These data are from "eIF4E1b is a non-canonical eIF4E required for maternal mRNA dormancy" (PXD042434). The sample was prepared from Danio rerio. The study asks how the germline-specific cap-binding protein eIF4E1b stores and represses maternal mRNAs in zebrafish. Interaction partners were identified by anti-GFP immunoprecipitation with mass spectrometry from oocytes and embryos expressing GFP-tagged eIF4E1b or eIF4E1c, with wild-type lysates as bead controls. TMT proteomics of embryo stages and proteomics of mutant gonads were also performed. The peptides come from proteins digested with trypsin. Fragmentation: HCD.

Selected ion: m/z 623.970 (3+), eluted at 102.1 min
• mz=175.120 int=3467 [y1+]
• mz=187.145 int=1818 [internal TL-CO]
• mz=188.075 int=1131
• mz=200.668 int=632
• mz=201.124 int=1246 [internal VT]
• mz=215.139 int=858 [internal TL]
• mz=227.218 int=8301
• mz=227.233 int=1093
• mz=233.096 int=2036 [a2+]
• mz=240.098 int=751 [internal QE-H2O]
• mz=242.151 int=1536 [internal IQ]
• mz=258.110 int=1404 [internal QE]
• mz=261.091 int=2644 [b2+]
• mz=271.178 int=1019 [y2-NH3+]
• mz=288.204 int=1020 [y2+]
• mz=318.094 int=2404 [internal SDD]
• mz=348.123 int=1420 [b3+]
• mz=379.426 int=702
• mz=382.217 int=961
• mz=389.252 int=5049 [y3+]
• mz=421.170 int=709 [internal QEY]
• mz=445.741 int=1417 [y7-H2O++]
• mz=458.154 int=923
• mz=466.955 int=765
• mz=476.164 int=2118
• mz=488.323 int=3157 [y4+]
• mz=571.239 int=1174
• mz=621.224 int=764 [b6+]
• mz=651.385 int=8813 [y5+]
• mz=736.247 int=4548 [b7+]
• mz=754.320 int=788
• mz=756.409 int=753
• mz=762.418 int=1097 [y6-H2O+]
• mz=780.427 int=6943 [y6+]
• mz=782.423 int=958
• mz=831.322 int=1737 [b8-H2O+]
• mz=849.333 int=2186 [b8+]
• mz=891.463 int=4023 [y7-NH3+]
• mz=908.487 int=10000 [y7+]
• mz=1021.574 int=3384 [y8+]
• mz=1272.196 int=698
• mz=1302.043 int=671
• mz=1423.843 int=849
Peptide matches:
- MESASDDIIQEYVTLR (confident, 99%)
Elemental formula: C79H128N20O30S | Share of listed intensity explained: 77% | Bond coverage: 12 of 15 | Precursor neutral mass: 1868.888 Da